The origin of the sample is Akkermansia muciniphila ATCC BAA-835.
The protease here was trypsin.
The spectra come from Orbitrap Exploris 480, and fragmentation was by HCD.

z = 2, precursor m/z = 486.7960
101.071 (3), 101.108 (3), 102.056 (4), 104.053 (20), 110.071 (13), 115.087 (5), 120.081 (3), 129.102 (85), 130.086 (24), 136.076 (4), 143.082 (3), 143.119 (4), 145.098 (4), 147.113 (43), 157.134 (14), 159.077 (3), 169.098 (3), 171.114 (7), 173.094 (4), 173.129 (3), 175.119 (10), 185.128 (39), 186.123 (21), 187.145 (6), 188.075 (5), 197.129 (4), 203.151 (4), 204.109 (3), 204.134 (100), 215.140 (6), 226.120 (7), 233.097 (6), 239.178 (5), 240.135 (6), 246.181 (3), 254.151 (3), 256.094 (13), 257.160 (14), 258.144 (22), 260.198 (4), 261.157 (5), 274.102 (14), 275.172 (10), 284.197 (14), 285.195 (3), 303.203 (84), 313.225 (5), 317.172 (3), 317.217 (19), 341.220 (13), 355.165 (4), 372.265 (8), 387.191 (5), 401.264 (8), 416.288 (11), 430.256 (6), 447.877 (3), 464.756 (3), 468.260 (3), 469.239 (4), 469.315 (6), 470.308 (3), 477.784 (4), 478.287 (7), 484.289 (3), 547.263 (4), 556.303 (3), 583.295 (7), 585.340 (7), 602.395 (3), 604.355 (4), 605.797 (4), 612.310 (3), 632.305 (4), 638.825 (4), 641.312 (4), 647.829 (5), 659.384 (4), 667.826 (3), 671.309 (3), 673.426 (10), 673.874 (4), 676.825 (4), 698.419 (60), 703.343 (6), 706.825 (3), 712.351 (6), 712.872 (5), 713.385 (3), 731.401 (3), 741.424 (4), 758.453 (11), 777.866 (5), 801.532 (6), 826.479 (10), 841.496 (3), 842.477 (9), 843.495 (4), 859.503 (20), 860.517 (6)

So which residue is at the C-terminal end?
K, lysine.

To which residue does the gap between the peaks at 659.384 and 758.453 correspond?
Observed 99.069, residue mass 99.068, matched to valine (V).

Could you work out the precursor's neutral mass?
The neutral mass is 971.577 Da, from (m/z − 1.00728) × 2.

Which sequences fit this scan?
1. ITVRLDQK | firm, 99%

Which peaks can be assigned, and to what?
imm(Q): 101.071
imm(K): 101.108
y1-H2O: 129.102
y1-NH3: 130.086
y1: 147.113
a2: 187.145
b2-H2O: 197.129
b2: 215.140
y2-H2O: 257.160
y2-NH3: 258.144
y2: 275.172
y7++: 430.256
b4: 470.308
precursor-NH3++: 478.287
internal VRLD: 484.289
y5: 659.384
b6: 698.419
y6-NH3: 741.424
y6: 758.453
b7: 826.479
y7-H2O: 841.496
y7-NH3: 842.477
y7: 859.503

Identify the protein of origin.
17 kDa surface antigen (Amuc_1310, B2URP9), residues 113 to 120.

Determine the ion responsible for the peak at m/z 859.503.
m/z 859.503: y7, the last 7 residues (TVRLDQK), charge 1+.